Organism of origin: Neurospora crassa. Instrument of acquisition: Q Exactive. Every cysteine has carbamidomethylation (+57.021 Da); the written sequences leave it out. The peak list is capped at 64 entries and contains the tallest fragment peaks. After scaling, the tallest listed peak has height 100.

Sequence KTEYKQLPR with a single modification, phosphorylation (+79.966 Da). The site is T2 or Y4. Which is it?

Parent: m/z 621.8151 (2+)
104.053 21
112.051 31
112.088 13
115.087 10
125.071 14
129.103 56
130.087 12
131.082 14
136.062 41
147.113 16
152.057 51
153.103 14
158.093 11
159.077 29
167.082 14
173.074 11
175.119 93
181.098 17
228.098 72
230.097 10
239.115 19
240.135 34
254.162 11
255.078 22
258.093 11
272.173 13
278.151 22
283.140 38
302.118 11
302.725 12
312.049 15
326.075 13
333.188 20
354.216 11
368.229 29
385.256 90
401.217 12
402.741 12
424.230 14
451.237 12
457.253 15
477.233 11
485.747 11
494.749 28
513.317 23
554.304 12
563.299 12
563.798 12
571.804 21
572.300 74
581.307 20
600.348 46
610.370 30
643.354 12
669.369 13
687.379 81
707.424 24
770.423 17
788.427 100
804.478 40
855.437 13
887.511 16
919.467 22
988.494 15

y6^2+ at 402.741 and y6 at 804.478 can be explained by T2 but not by Y4. Modified at T2: KT(+79.97)EYKQLPR.

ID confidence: high
Assignments: imm R-NH3 = 112.088 | y1-NH3 = 158.093 | y1 = 175.119 | y2-H2O = 254.162 | y2 = 272.173 | y3-NH3 = 368.229 | y3 = 385.256 | y6^2+ = 402.741 | b7-H2O^2+ = 477.233 | y4 = 513.317 | y6 = 804.478